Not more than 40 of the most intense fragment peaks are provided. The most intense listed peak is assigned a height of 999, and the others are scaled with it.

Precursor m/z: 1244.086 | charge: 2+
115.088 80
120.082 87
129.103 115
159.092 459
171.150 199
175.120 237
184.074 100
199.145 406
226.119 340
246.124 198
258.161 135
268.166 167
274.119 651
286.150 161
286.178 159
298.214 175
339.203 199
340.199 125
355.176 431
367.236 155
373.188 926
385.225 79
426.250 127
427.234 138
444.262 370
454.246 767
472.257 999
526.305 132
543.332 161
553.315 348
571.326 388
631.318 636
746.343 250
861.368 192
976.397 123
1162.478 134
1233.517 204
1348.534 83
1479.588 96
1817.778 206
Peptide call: VVSWVVPQLMDAWDDDGANVDR
ID confidence: 99%
Modifications: none
Calculated monoisotopic mass: 2486.1536 Da
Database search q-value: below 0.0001
From protein: NIMA-interacting protein TinC (NCU03125, Q7SFX0)
Organism: Neurospora crassa
Observed mass: 2486.157 Da
Fragment matches: 159.092 -> imm(W) | 171.150 -> a2 | 175.120 -> y1 | 199.145 -> b2 | 226.119 -> internal PQ | 246.124 -> internal SW-28 | 268.166 -> b3-18 | 274.119 -> internal SW | 286.178 -> b3 | 339.203 -> internal PQL | 355.176 -> internal VSW-18 | 373.188 -> internal VSW | 385.225 -> internal WVV | 444.262 -> a4 | 454.246 -> b4-18 | 472.257 -> b4 | 543.332 -> a5 | 553.315 -> b5-18 | 571.326 -> b5 | 631.318 -> y6 | 746.343 -> y7 | 861.368 -> y8 | 976.397 -> y9 | 1162.478 -> y10 | 1233.517 -> y11 | 1348.534 -> y12 | 1479.588 -> y13 | 1817.778 -> y16

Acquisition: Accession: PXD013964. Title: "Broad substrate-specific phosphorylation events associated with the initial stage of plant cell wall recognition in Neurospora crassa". Taxon: Neurospora crassa. The sample: strain: FGSC 2489; genotype: wild type; medium: Vogel's salts, pre-grown on 2% sucrose; treatment: D-xylose; dose: 2 mM; time: 2 minute. Proteins were digested with trypsin. Spectra were acquired on Q Exactive.